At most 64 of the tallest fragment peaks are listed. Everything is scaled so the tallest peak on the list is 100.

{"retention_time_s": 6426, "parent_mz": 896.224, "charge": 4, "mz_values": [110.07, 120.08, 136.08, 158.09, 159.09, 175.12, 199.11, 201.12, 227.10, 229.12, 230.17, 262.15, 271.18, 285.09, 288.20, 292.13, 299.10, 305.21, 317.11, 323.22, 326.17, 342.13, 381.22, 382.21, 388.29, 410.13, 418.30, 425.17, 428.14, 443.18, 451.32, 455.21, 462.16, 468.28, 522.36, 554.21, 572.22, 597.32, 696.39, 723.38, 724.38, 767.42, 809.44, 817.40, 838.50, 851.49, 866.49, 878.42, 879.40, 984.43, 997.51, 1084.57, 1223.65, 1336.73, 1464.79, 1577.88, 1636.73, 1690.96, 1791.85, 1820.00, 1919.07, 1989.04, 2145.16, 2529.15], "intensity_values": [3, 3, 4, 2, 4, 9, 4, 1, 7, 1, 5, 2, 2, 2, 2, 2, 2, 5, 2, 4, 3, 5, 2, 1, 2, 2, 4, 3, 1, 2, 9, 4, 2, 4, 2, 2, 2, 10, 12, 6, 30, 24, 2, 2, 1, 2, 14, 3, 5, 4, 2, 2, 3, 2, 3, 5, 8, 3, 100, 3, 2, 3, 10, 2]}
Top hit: [+304.2071]-YEVAVPEDTEPEVEILQISAVDRDEK[+304.2071] (99%)
Modified residues: a TMTpro tag on the N-terminus and a TMTpro tag on K26 | Molecular formula: C145[13C]14H255N33[15N]4O55 | Theoretical neutral mass: 3580.8645 Da | Share of listed intensity explained: 34% | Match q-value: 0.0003 | Protein: FAT atypical cadherin 1 (Fat1, A0A1L1SQU7) | Protein positions: 1486-1511 | Organism: Mus musculus | Measured neutral mass: 3580.867 Da | Order not shown by the fragments: P6-E10, P11-E12, S19-D22, R23-E25
Peak identities:
m/z 136.08: imm Y
m/z 305.21: whole tag
m/z 326.17: int VPE
m/z 342.13: int PED
m/z 443.18: int PEDT
m/z 451.32: y_1
m/z 455.21: int EPEV
m/z 468.28: b_1
m/z 572.22: int PEDTE
m/z 597.32: b_2
m/z 696.39: b_3
m/z 767.42: b_4
m/z 838.50: a_5
m/z 851.49: y_4
m/z 866.49: b_5
m/z 1223.65: y_8
m/z 1336.73: y_9
m/z 1464.79: y_10
m/z 1577.88: y_11
m/z 1690.96: y_12
m/z 1820.00: y_13
m/z 1919.07: y_14
m/z 2145.16: y_16

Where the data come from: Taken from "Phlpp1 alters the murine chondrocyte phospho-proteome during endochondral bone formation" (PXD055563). Sample species: Mus musculus. Sample conditions: material: chondrocytes; extract: total protein (unenriched); fraction: 01. Digestion of the proteins employed trypsin. Instrument of acquisition: Orbitrap Fusion Lumos.